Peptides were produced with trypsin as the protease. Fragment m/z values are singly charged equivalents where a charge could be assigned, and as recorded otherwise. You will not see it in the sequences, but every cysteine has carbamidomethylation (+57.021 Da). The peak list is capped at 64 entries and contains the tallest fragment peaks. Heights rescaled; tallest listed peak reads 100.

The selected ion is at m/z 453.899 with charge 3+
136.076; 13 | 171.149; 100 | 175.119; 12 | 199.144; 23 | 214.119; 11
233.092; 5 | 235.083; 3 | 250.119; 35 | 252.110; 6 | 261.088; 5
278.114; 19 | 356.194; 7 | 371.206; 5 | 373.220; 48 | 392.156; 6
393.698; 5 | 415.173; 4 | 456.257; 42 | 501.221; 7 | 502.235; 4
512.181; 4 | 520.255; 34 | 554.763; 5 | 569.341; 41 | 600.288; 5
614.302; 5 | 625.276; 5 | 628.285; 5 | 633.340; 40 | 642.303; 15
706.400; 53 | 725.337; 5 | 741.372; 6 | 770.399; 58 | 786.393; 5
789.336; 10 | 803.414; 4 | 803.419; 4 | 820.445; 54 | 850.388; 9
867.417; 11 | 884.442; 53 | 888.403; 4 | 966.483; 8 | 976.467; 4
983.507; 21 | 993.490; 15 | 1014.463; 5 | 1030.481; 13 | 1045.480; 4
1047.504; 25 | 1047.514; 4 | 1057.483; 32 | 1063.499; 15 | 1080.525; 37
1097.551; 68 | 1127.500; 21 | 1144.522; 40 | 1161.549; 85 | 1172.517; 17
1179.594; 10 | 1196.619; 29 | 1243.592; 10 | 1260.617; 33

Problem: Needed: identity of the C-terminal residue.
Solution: Residue: arginine (R).

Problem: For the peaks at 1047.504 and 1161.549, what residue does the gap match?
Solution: The match is asparagine (N): gap 114.045, residue mass 114.043.

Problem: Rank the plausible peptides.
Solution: {"VVNYNHLM[Oxidation]PTR": "high, 99%"}

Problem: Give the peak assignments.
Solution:
y1 +R 175.119
y3 +PT 373.220
y4 +M[Oxidation] 520.255
y5 +L 633.340
y6 +H 770.399
y7 +N 884.442
y8 +Y 1047.504
y9 +N 1161.549
y10 +V 1260.617
b2 +VV 199.144
y3-NH3 356.194
y4-CH4SO 456.257
y5-CH4SO 569.341
y6-CH4SO 706.400
y7-CH4SO 820.445
y7-NH3 867.417
y8-CH4SO 983.507
y8-NH3 1030.481
y9-CH4SO 1097.551
y9-NH3 1144.522
y10-CH4SO 1196.619
y10-NH3 1243.592
a2 171.149
internal-VN 214.119
internal-NY-CO 250.119
internal-NH 252.110
internal-NY 278.114
internal-NYN 392.156
internal-YNH 415.173
imm. Y 136.076